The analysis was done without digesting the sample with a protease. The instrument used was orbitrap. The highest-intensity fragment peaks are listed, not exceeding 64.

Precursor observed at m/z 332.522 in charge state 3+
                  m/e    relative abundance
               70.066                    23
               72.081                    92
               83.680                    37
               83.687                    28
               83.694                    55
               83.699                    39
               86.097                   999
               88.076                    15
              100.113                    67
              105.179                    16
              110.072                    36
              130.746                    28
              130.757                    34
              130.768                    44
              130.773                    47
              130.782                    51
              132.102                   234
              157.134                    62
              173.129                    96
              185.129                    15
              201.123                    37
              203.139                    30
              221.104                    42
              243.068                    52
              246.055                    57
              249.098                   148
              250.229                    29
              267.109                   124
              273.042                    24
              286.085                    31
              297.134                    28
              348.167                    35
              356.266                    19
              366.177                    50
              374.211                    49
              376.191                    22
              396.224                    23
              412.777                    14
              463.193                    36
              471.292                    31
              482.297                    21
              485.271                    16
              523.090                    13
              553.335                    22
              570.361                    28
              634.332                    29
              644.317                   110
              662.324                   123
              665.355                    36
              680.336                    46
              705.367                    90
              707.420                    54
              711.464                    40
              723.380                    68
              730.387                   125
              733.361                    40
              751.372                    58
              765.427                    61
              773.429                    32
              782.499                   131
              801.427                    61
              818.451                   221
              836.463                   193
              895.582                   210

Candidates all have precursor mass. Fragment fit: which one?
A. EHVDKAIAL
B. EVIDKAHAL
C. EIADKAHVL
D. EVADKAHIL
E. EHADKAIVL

A, namely EHVDKAIAL.

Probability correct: 99%
Annotated peaks: {"72.081": "imm(V)", "86.097": "imm(L/I)", "110.072": "imm(H)", "132.102": "y1", "185.129": "y2-H2O", "203.139": "y2", "249.098": "b2-H2O", "267.109": "b2", "348.167": "b3-H2O", "366.177": "b3", "463.193": "b4-H2O", "662.324": "b6-H2O", "680.336": "b6"}